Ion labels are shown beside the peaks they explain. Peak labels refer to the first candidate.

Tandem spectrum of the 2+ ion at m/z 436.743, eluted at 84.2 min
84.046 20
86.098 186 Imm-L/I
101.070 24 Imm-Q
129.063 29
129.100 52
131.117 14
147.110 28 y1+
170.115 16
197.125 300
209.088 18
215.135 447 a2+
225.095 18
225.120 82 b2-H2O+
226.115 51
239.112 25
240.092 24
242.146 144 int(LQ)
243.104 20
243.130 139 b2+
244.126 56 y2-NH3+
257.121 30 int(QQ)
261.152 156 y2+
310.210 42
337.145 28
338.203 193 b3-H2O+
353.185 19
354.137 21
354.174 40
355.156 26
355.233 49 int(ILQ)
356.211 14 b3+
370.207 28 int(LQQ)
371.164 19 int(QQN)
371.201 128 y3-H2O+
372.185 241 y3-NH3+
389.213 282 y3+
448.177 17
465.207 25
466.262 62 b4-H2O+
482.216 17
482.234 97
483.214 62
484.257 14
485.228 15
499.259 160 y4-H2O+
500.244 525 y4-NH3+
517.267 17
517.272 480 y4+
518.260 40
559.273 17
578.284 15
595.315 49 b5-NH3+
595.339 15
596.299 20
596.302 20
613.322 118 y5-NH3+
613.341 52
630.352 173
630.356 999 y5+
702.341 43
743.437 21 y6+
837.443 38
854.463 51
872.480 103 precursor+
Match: EILQQNK
Probability correct: 0.99
Theoretical neutral mass: 871.4763 Da | Bonds covered: 6 of 6 | Organism: Helicobacter pylori | Neutral mass: 871.471 Da | Order not fixed by the main ion series: none

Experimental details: Proteins were cut into peptides with trypsin.